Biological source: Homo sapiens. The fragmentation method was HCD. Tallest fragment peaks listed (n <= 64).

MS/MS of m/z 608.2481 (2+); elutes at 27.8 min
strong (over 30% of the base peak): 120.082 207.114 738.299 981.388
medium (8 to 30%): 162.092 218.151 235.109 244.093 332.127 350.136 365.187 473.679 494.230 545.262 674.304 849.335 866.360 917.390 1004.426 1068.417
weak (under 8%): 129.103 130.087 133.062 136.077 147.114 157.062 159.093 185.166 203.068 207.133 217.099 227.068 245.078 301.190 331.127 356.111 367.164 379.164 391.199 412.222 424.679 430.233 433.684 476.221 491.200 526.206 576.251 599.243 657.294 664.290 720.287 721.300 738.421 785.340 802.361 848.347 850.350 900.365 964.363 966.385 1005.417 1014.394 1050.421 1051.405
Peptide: FSDQEDEM[Oxidation]AK
Certainty: near certain
Mods: oxidation on M8 | Elemental formula: C49H74N12O22S | Theoretical neutral mass: 1214.4761 Da | Error: +4.5 ppm | Share of listed intensity explained: 84% | Bond coverage: 8 of 9 | From protein: Cathepsin O (CTSO, P43234) | Position in protein: 224-233
Interpreted peaks:
120.082	F immonium
129.103	y(1)-H2O
130.087	y(1)-NH3
147.114	y(1)
203.068	internal SD
207.114	a(2)
217.099	b(2)-H2O
218.151	y(2)
227.068	internal ED-H2O
235.109	b(2)
244.093	internal DQ
245.078	internal ED
301.190	y(3)-CH4SO
331.127	internal SDQ
332.127	b(3)-H2O
350.136	b(3)
365.187	y(3)
424.679	y(7)-H2O++
430.233	y(4)-CH4SO
433.684	y(7)++
476.221	y(4)-H2O
491.200	y(8)++
494.230	y(4)
526.206	y(9)-NH3++
545.262	y(5)-CH4SO
576.251	precursor-CH4SO++
599.243	precursor-H2O++
674.304	y(6)-CH4SO
720.287	y(6)-H2O
738.299	y(6)
802.361	y(7)-CH4SO
848.347	y(7)-H2O
849.335	y(7)-NH3
866.360	y(7)
917.390	y(8)-CH4SO
964.363	y(8)-NH3
981.388	y(8)
1004.426	y(9)-CH4SO
1068.417	y(9)